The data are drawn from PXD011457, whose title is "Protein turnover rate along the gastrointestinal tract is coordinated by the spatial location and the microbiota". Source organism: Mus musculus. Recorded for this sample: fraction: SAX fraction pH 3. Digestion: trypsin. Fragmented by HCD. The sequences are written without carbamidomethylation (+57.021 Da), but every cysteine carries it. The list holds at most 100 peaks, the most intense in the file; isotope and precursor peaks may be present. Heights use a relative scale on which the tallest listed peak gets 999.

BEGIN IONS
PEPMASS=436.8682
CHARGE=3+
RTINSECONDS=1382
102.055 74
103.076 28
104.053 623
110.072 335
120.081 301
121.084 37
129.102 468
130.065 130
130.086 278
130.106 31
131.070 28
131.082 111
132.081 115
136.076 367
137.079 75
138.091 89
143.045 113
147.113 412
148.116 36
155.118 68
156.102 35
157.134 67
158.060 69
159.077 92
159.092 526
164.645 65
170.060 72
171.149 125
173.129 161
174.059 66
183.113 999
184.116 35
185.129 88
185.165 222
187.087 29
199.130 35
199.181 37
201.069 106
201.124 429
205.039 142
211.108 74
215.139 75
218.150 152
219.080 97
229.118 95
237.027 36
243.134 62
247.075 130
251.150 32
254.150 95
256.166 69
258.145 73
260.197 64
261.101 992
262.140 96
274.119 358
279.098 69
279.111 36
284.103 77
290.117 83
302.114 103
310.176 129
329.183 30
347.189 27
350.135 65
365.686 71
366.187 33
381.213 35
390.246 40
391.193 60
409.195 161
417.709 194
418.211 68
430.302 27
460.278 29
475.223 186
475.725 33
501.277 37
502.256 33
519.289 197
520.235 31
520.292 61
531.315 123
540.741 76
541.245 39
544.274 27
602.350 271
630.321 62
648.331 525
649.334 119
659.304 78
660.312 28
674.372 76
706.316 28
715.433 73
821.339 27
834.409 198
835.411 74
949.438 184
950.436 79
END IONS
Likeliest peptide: EVMDWEERSK - confident, 99%
Elemental formula: C55H85N15O20S; Matched intensity: 39%; Bonds covered: 7 of 9; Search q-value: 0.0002; Protein match: Mitogen-activated protein kinase 9 (Mapk9, Q9WTU6)
Fragment matches: 102.055 is a1; 104.053 is immonium M; 129.102 is y1-H2O; 130.086 is y1-NH3; 130.106 is y1-H2O isotope; 147.113 is y1; 148.116 is y1 isotope; 159.092 is immonium W; 201.124 is a2; 211.108 is b2-H2O; 229.118 is b2; 390.246 is y3; 409.195 is y6-NH3++; 417.709 is y6++; 418.211 is y6++ isotope; 475.223 is y7++; 475.725 is y7++ isotope; 501.277 is y4-H2O; 519.289 is y4; 520.292 is y4 isotope; 540.741 is y8++; 541.245 is y8++ isotope; 630.321 is y5-H2O; 648.331 is y5; 649.334 is y5 isotope; 834.409 is y6; 835.411 is y6 isotope; 949.438 is y7; 950.436 is y7 isotope